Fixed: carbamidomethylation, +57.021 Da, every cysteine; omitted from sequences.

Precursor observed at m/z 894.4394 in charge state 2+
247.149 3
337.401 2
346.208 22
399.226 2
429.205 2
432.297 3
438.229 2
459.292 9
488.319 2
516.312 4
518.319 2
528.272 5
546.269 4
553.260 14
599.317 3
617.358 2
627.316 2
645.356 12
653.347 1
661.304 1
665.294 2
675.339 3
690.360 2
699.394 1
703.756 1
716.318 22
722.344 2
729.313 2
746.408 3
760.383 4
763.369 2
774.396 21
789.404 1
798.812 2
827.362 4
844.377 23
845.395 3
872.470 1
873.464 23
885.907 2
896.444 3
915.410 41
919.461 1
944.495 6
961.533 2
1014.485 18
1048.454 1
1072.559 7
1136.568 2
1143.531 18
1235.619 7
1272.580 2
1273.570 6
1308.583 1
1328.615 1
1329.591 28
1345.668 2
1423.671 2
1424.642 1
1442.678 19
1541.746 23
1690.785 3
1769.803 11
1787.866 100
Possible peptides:
1. VFVLGEEVAQYN[Deamidated]GAYK [0.98]
Modifications: deamidation on N12
Formula: C83H122N18O26
Theoretical neutral mass: 1786.8778 Da
Matched intensity: 82%
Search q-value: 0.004
From protein: Pyruvate dehydrogenase E1 component subunit beta (PDIGIT_LOCUS13560, A0A9W4XQC4)
Order taken from the database: V1-F2, G13-K16
Assignments:
- y4, 438.229
- y5 +N[Deamidated], 553.260
- y6 +Y, 716.318
- y7 +Q, 844.377
- y8 +A, 915.410
- y9 +V, 1014.485
- y10 +E, 1143.531
- y11 +E, 1272.580
- y12 +G, 1329.591
- y12(2+), 665.294
- y13 +L, 1442.678
- y14 +V, 1541.746
- b2 +VF, 247.149
- b3 +V, 346.208
- b4 +L, 459.292
- b5 +G, 516.312
- b6 +E, 645.356
- b7 +E, 774.396
- b8 +V, 873.464
- b9 +A, 944.495
- b10 +Q, 1072.559
- b11 +Y, 1235.619
- y7-NH3, 827.362
- y13-H2O, 1424.642
- a5, 488.319
- a6, 617.358
- p, 1787.866

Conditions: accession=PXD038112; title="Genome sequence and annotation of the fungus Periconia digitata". Sample source (organism): Periconia digitata. Sample details: strain: Y3 (CNCM I-4278); material: mycelium. Digestion enzyme: trypsin. Spectra were acquired on timsTOF Pro.